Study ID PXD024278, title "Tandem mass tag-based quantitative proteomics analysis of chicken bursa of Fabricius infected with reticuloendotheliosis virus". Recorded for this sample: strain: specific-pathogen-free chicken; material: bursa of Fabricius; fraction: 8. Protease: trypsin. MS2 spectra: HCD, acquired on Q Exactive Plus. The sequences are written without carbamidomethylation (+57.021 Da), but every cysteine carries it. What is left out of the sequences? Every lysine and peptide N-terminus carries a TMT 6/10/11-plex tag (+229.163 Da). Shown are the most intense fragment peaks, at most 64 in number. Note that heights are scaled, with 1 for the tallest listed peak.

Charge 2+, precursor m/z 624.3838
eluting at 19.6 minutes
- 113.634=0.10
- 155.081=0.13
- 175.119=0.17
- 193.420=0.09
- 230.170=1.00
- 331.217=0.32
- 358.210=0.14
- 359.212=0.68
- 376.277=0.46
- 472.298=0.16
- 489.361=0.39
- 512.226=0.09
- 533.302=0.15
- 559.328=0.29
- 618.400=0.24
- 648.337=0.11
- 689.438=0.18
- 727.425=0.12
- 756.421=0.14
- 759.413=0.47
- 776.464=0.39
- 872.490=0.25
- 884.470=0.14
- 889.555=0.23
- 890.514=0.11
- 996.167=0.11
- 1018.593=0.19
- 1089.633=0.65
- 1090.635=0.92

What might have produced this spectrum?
{"ELSAEIK": "99%"}

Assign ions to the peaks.
  230.170 intact tag
  331.217 a1
  359.212 b1
  376.277 y1
  472.298 b2
  489.361 y2
  559.328 b3
  618.400 y3
  689.438 y4
  759.413 b5
  776.464 y5
  872.490 b6
  889.555 y6

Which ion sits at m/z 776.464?
The peak at m/z 776.464 is the ion y5, which here means the last 5 residues (SAEIK), charge 1+.

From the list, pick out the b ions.
b1, b2, b3, b5 and b6.

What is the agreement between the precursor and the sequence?
The calculated m/z is 624.3842, so the error is -0.6 ppm.

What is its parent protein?
C19orf12 homolog (C19orf12, F1NQ90), residues 297 to 303.